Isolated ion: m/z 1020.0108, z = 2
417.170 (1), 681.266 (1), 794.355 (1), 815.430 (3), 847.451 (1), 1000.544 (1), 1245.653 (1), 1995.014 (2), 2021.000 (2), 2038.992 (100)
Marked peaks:
- y8, 815.430
- y10, 1000.544
- y13, 1245.653
- y17++, 847.451
- b6, 681.266
- b7, 794.355
- precursor, 2038.992
Assignment: TEDAYTISSAGKPTPSTQGK
Posterior probability: 90%
Other candidates: none close
Chemical formula: C86H139N23O34
Calculated mass: 2037.9855 Da
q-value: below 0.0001
Order taken from the database: T1-D3, A4-T6, S8-A10, G11-K12, P13-K20

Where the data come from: The sample originates from Mus musculus. Experimental condition: material: bone marrow myeloma cells; treatment: immunoprecipitation with anti-YBX1 antibody; extract: YBX1 immunoprecipitate, in-gel trypsin digest. Digestion enzyme: trypsin. Recorded with CID fragmentation (instrument: Q Exactive HF).